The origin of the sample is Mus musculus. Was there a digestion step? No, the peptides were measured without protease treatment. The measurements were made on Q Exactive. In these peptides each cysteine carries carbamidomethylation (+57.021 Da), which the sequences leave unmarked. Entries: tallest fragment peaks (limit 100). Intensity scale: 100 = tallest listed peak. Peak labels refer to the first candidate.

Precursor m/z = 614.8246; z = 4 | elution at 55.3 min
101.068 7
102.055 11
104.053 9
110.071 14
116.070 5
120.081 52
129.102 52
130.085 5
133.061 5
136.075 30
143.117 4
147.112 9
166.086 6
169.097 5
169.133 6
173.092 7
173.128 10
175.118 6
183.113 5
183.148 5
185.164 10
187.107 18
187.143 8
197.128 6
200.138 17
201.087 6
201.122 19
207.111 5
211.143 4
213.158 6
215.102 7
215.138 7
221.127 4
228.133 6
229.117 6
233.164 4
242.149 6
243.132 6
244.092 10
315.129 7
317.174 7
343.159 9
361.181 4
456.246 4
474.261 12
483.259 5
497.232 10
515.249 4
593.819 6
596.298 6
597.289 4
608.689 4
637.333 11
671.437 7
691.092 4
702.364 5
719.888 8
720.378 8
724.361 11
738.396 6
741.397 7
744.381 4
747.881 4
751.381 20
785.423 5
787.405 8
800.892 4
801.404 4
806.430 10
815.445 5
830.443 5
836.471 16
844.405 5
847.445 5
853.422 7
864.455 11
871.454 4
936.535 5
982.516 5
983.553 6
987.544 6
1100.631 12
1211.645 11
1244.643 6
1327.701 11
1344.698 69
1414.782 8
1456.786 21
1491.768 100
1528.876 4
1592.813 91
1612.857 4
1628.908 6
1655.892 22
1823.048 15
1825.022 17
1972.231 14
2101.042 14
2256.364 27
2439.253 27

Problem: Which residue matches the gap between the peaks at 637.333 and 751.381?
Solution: The residue mass of asparagine (N) is 114.043, which matches the gap of 114.048.

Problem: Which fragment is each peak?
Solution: y12 (1491.768), y13 (1592.813), y11 (1344.698), imm(F) (120.081), b7 (751.381), a2 (200.138), imm(H) (110.071), y18 (2101.042), y9 (1100.631), imm(E) (102.055), b6 (637.333), int IV-CO (185.164), imm(M) (104.053), int IT-CO (187.143), int IT (215.138), y1 (175.118), int EI (243.132), y8 (987.544), int IV (213.158), b2 (228.133), int IT-H2O (197.128), b8-NH3 (847.445), b9 2+ (483.259), int EIVN (456.246), y7-NH3 (871.454)

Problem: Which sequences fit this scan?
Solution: {"NIKHSGNITFDEIVNIARQMR": "99%"}

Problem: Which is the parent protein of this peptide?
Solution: Large ribosomal subunit protein uL11 (Rpl12, P35979), residues 97 to 117.

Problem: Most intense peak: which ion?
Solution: Peak m/z 1491.768 -> y12: the last 12 residues (FDEIVNIARQMR), charge 1+.

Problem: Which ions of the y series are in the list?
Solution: y1, y8, y9, y11, y12, y13 and y18.